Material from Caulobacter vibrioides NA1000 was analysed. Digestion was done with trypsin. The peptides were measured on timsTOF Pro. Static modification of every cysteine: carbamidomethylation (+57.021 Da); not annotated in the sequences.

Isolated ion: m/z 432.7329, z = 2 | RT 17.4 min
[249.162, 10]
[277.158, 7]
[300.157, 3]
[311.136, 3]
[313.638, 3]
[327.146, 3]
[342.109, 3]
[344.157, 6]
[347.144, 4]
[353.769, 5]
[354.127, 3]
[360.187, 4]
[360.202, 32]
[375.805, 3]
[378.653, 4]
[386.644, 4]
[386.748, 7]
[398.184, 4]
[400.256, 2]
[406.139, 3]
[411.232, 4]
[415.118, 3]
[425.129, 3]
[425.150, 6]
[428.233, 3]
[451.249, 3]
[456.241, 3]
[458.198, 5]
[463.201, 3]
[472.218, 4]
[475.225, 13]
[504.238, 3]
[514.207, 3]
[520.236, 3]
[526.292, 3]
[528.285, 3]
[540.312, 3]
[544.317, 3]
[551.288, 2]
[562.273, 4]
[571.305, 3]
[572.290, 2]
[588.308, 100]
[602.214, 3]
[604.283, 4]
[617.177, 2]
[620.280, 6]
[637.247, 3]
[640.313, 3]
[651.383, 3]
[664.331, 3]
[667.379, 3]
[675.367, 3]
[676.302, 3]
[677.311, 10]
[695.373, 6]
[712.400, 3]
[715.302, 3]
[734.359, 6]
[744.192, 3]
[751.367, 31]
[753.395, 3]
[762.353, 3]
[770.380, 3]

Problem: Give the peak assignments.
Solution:
588.308  y5+
360.202  y3+
751.367  y6+
475.225  y4+
249.162  a2+
277.158  b2+
734.359  y6-NH3+
458.198  y4-NH3+
520.236  int(YIDQ)

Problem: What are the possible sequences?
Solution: LYIDQGR (0.90)